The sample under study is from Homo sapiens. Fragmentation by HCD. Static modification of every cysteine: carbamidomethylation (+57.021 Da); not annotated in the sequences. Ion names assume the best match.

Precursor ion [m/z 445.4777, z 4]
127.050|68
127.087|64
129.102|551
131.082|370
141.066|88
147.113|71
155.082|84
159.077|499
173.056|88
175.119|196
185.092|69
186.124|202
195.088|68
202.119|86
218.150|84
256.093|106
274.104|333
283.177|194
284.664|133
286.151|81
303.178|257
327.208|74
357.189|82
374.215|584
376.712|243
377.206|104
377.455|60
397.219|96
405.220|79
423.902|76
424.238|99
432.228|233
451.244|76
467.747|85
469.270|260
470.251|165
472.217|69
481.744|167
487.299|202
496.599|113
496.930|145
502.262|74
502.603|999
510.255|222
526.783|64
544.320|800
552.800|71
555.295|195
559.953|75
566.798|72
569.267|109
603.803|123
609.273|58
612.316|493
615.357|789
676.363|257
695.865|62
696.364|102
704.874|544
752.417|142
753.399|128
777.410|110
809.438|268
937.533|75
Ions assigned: 175.119 y1 +R; 303.178 y3 +GA; 374.215 y4 +A; 487.299 y5 +L; 544.320 y6 +G; 615.357 y7 +A; 752.417 y8 +H; 376.712 y8²⁺; 809.438 y9 +G; 405.220 y9²⁺; 937.533 y10 +K; 469.270 y10²⁺; 526.783 y11²⁺ +D; 555.295 y12²⁺ +G; 612.316 y13²⁺ +N; 676.363 y14²⁺ +K; 451.244 y14³⁺; 704.874 y15²⁺ +G; 470.251 y15³⁺; 753.399 y16²⁺ +P; 502.603 y16³⁺; 377.206 y16⁴⁺; 559.953 y18³⁺ +GD; 159.077 b2 +TG; 274.104 b3 +D; 286.151 y3-NH3; 357.189 y4-NH3; 603.803 y13-NH3²⁺; 695.865 y15-H2O²⁺; 696.364 y15-NH3²⁺; 141.066 b2-H2O; 256.093 b3-H2O; 131.082 a2; 127.087 int(PG-CO); 155.082 int(PG); 173.056 int(GD); 186.124 int(GK); 195.088 int(GH); 283.177 int(PGK); 397.219 int(PGKN); 569.267 int(PGKNGD); 377.455 y16⁴⁺+i
Candidates: {"TGDPGKNGDKGHAGLAGAR": 0.99}
Mods: none
Chemical formula: C72H119N27O26
Intensity explained: 78%
Bond coverage: 17 of 18
Source protein: Collagen alpha-2(I) chain (COL1A2, P08123)
Stretches of unproven order: G17-A18